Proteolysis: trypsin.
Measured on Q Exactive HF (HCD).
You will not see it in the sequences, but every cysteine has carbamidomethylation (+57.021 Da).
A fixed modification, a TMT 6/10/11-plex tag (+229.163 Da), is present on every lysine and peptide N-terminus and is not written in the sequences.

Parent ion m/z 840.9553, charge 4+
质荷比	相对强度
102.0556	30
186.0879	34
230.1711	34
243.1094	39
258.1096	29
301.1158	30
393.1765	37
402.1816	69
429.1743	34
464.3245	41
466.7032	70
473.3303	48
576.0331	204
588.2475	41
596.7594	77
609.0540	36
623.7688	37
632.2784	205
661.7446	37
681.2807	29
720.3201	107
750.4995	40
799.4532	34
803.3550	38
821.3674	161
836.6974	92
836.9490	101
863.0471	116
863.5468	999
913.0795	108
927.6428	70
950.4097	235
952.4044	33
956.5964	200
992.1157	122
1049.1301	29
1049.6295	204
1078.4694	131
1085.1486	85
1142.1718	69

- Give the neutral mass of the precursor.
  By the relation M = (m/z − 1.00728) × 4, M is 3359.792 Da.

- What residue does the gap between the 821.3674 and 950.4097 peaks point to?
  Here the gap is 129.0423, a match for glutamate (E) with its residue mass of 129.0426.

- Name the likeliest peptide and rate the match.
  EGGCSTEQNADASVPENTKPKPK (0.99)

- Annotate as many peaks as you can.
  863.55 y9++; 950.41 b7+; 576.03 y9+++; 1049.63 y13++; 956.60 y11++; 821.37 b6+; 1078.47 b8+; 992.12 y12++; 913.08 y10++; 720.32 b5+; 836.95 parent-NH3++++ isotope; 836.70 parent-NH3++++; 1085.15 y14++; 927.64 y4+; 1142.17 y15++; 473.33 y2+; 464.32 y4++; 750.50 y7++; 243.11 int(QN); 803.36 b6-H2O+; 661.74 y12+++; 609.05 y10+++; 799.45 int(PENTK); 186.09 int(NA); 230.17 cleaved tag; 429.17 int(QNAD); 102.06 E immonium; 301.12 int(NAD); 258.11 int(EQ)

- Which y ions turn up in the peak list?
  y2, y4, y7, y9, y10, y11, y12, y13, y14 and y15.

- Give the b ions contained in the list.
  b5, b6, b7 and b8.